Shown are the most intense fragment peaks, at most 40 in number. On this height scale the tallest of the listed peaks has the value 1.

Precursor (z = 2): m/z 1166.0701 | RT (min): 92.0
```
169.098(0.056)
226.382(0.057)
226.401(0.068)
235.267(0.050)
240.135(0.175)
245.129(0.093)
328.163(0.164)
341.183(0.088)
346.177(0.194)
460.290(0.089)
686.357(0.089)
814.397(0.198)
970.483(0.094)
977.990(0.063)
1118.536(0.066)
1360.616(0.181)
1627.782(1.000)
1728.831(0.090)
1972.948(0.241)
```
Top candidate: VSATPFTPAVENFYMTDAITR
Probability: 90%
PTMs: none
Elemental formula: C105H159N25O33S
Precursor error: +0.2 ppm
Cleavages seen: 6 of 20
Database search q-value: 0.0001
Source protein: NADH dehydrogenase [ubiquinone] iron-sulfur protein 1, mitochondrial (LOC101263481, A0A3Q7JJ90)
Protein positions: 705-725
Organism: Solanum lycopersicum
Neutral mass: 2330.126 Da
Order not fixed by the main ion series: V1-T4, P5-F6, P8-V10, E11-F13, Y14-D17, A18-R21
Explained peaks:
```
169.098(0.056) b2-H2O
226.382(0.057) ?
226.401(0.068) ?
235.267(0.050) ?
240.135(0.175) b3-H2O
245.129(0.093) int PF
328.163(0.164) ?
341.183(0.088) b4-H2O
346.177(0.194) int TPF
460.290(0.089) y4
686.357(0.089) b7-H2O
814.397(0.198) y14++
970.483(0.094) y8
977.990(0.063) y17-H2O++
1118.536(0.066) ?
1360.616(0.181) y11
1627.782(1.000) y14
1728.831(0.090) y15
1972.948(0.241) y17
```

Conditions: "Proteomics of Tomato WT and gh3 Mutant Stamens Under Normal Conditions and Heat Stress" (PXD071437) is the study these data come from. Sample source (organism): Solanum lycopersicum. Recorded for this sample: strain: Micro-Tom; material: stamens from 10 mm floral buds. The protease used was trypsin. Spectra from Q Exactive.